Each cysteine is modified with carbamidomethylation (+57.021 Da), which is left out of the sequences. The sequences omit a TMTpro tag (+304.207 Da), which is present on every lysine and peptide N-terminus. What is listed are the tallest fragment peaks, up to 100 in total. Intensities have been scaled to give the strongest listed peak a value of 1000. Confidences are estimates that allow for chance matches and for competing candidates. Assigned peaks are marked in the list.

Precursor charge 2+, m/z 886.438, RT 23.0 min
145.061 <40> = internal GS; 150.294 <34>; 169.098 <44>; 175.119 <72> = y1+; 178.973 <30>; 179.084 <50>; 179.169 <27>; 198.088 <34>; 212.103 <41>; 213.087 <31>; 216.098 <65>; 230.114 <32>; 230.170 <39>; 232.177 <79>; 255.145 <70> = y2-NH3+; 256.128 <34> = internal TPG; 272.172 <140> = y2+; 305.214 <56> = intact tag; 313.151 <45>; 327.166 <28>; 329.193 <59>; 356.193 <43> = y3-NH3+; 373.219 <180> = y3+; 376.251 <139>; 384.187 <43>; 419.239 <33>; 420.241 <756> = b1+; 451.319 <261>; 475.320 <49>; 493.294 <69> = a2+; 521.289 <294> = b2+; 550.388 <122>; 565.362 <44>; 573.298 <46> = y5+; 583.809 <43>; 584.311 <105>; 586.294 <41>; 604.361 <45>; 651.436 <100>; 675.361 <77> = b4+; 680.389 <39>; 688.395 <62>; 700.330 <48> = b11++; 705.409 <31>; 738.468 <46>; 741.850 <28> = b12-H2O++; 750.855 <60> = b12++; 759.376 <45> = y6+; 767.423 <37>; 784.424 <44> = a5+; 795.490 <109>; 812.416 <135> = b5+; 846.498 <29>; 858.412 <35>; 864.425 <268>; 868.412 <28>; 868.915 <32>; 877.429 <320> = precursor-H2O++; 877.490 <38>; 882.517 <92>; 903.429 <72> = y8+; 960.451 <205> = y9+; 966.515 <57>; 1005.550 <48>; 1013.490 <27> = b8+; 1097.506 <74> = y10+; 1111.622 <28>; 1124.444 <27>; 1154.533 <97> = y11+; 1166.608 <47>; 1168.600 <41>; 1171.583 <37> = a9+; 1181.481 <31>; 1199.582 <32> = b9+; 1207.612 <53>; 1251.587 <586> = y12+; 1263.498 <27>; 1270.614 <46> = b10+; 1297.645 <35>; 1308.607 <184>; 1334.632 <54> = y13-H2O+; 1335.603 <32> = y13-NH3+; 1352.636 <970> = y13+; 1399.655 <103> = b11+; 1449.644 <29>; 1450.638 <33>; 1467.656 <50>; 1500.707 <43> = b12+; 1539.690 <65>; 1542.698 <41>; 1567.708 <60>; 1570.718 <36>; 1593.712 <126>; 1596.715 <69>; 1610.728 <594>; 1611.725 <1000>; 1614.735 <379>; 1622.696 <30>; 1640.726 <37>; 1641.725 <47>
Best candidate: DTPGHGSGWAETPR
How sure: 0.99
Close rivals: none close
Modified residues: only the fixed ones
Calculated monoisotopic mass: 1770.8610 Da
Matched intensity: 46%
Protein: Splicing factor 3B subunit 1 (Sf3b1, Q99NB9)
Observed mass: 1770.861 Da
Residues whose order the peaks leave open: S7-G8

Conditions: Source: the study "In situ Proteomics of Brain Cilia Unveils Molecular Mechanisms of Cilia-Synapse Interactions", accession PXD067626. Sampled organism(s): Mus musculus. Conditions of this sample: extract: streptavidin-enriched biotinylated proteins; fraction: fraction 3. The proteins had been digested by trypsin. Dissociation method: HCD.